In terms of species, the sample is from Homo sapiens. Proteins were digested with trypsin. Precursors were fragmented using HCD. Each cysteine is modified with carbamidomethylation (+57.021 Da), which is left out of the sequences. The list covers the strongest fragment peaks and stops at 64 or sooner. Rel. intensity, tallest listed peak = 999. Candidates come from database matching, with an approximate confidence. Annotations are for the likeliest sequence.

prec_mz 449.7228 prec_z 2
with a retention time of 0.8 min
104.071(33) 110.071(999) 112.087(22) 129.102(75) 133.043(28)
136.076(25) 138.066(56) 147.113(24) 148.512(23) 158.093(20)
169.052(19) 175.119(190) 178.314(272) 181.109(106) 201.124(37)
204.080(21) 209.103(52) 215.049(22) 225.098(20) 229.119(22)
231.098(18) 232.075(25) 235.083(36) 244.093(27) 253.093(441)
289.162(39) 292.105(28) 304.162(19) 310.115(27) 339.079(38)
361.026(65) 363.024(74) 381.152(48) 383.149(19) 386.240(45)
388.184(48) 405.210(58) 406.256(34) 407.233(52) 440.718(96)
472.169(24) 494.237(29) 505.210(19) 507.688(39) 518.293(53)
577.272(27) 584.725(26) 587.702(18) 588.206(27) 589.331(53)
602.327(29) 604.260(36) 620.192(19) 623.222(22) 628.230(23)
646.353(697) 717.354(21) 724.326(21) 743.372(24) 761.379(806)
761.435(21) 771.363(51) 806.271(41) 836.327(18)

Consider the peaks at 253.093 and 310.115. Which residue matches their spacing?
The gap equals 57.022 and corresponds to glycine (G), which has a residue mass of 57.021.

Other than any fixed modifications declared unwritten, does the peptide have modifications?
Nope.

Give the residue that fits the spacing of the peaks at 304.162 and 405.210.
Delta = 101.048; match: threonine (T) (residue mass 101.048).

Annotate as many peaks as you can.
175.12 is y1+, 304.16 is y2+, 405.21 is y3+, 518.29 is y4+, 589.33 is y5+, 646.35 is y6+, 761.38 is y7+, 253.09 is b2+, 310.12 is b3+, 381.15 is b4+, 494.24 is b5+, 724.33 is b7+, 158.09 is y1-NH3+, 388.18 is y3-NH3+, 743.37 is y7-H2O+, 235.08 is b2-H2O+, 292.11 is b3-H2O+, 577.27 is b6-H2O+, 225.10 is a2+, 440.72 is parent-H2O++, 231.10 is internal TE, 244.09 is internal DGA, 110.07 is immonium H, 112.09 is immonium R-NH3

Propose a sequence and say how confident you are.
HDGAITER
Conf.: 0.99